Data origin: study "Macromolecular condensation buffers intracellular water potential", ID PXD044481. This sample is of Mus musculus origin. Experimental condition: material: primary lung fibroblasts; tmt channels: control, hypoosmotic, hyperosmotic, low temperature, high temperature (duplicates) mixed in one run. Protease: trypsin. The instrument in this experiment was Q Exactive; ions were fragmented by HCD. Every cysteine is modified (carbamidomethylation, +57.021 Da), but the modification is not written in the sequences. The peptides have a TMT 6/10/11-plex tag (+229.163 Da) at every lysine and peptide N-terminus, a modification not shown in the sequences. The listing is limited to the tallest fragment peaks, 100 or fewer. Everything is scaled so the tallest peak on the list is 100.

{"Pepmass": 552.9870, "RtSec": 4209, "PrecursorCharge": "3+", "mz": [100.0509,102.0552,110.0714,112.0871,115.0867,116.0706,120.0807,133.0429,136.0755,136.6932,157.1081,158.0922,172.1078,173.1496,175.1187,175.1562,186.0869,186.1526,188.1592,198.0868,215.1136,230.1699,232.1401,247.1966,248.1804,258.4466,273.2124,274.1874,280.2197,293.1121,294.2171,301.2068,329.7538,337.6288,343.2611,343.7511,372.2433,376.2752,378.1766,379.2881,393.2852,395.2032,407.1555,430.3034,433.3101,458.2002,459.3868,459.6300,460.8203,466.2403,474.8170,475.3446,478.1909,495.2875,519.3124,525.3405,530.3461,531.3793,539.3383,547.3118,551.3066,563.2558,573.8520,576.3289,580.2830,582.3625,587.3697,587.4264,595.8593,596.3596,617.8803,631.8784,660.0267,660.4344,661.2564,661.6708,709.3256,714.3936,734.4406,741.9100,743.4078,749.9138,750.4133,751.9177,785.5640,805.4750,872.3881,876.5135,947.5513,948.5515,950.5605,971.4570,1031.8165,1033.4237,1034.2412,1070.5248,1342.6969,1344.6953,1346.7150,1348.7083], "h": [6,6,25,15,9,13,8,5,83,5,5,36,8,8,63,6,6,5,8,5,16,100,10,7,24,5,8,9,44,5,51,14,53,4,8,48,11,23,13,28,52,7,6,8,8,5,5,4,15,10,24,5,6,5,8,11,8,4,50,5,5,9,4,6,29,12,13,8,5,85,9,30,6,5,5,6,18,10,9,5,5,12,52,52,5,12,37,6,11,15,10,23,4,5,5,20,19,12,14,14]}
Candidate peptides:
* KVVYENAYGR	high, 99%
Modifications: only the fixed ones | Formula: C70[13C]8H123N17[15N]2O20 | Calculated mass: 1655.9401 Da | Precursor mass error: -0.6 ppm | Bonds covered: 9 of 9 | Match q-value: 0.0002 | Precursor neutral mass: 1655.939 Da | Residues whose order the peaks leave open: none
Annotation:
Imm-E: 102.06
Imm-R-17: 112.09
Imm-Y: 136.08
y1-18: 157.11
y1-17: 158.09
y1: 175.12
int NA: 186.09
y2-17: 215.11
cleaved tag: 230.17
y2: 232.14
int YE: 293.11
b1^2: 294.22
b2^2: 343.75
y3-17: 378.18
b3^2: 393.29
y3: 395.20
int YEN: 407.16
y4: 466.24
b4^2: 474.82
int YENA: 478.19
b5^2: 539.34
prec-17^3: 547.31
y5-17: 563.26
y5: 580.28
b1: 587.43
b6^2: 596.36
b7^2: 631.88
y6: 709.33
b3: 785.56
y7: 872.39
y8: 971.46
y9: 1070.52
Probably mixed in: AAFGPGK, 2+, precursor 553.34. Ions: b2 372.24, y1 376.28, b3 519.31, y3 530.35, y4 587.37, y5 734.44, y6 805.48